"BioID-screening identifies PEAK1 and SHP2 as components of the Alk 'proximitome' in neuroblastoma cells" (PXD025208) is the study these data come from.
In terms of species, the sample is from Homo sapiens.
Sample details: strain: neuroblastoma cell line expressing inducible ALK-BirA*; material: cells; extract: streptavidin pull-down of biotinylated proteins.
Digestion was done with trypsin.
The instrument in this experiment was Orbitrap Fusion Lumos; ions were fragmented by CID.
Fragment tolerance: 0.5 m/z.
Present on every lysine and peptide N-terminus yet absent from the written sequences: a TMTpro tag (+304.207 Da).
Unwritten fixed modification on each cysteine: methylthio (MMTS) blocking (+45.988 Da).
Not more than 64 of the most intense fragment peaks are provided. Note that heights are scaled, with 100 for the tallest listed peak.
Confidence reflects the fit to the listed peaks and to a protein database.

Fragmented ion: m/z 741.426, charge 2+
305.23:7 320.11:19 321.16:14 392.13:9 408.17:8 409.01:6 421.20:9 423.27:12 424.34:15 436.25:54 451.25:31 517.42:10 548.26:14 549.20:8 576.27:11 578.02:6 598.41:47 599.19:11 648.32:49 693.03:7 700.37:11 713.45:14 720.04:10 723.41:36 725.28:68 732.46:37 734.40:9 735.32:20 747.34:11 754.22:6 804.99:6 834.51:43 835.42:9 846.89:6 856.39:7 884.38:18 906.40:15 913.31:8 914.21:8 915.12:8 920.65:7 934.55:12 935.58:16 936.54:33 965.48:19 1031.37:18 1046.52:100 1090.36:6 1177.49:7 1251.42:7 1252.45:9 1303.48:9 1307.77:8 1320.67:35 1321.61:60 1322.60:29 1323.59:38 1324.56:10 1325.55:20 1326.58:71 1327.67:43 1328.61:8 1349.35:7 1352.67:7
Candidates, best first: {"MPDVHFK": 0.95}
PTMs: only the fixed ones; Elemental formula: C56[13C]14H110N12[15N]4O16S; Source protein: Neuroblast differentiation-associated protein AHNAK (AHNAK, Q09666); Position in protein: 4509-4515
Peak identities: 451.25 (y1+), 598.41 (y2+), 735.32 (y3+), 834.51 (y4+), 1046.52 (y6+), 436.25 (b1+), 648.32 (b3+), 747.34 (b4+), 884.38 (b5+), 1031.37 (b6+), 408.17 (a1+), 856.39 (a5+), 732.46 (prec-H2O++), 835.42 (y4+ 13C)